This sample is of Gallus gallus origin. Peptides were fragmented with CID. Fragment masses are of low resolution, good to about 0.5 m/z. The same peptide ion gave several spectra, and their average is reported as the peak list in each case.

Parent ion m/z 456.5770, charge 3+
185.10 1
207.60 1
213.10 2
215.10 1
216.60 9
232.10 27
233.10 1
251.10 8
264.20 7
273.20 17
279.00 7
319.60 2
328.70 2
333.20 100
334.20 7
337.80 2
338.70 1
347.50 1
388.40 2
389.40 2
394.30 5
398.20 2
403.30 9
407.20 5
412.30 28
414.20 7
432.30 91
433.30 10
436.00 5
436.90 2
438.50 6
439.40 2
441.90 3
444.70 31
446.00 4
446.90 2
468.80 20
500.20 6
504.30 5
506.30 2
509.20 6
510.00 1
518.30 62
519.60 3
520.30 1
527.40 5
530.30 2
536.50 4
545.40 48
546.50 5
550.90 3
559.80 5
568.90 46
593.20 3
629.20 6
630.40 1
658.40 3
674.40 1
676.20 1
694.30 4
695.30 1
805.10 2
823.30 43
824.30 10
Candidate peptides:
#1 DYKVSTELVTGR (99%)
Mods: none; Formula: C59H98N16O21; Explained intensity: 79%; Protein: Vitellogenin-2 (VTG2, P02845); Organism: Gallus gallus; Order not fixed by the main ion series: D1-Y2, V4-S5, G11-R12
Matched peaks:
185.10 1 ?
207.60 1 ?
213.10 2 ?
215.10 1 ?
216.60 9 y4++
232.10 27 y2
233.10 1 ?
251.10 8 a2
264.20 7 ?
273.20 17 y5++
279.00 7 b2
319.60 2 ?
328.70 2 ?
333.20 100 y3
334.20 7 ?
337.80 2 y6++
338.70 1 ?
347.50 1 ?
388.40 2 ?
389.40 2 ?
394.30 5 ?
398.20 2 ?
403.30 9 b7-H2O++
407.20 5 b3
412.30 28 b7++
414.20 7 y4-H2O
432.30 91 y4
433.30 10 y4 isotope
436.00 5 ?
436.90 2 ?
438.50 6 ?
439.40 2 ?
441.90 3 ?
444.70 31 ?
446.00 4 ?
446.90 2 ?
468.80 20 b8++
500.20 6 ?
504.30 5 ?
506.30 2 ?
509.20 6 ?
510.00 1 ?
518.30 62 b9++
519.60 3 ?
520.30 1 ?
527.40 5 y5-H2O
530.30 2 ?
536.50 4 ?
545.40 48 y5 or y10++
546.50 5 ?
550.90 3 ?
559.80 5 ?
568.90 46 b10++
593.20 3 b5
629.20 6 ?
630.40 1 ?
658.40 3 ?
674.40 1 ?
676.20 1 ?
694.30 4 b6
695.30 1 b6 isotope
805.10 2 ?
823.30 43 b7
824.30 10 b7 isotope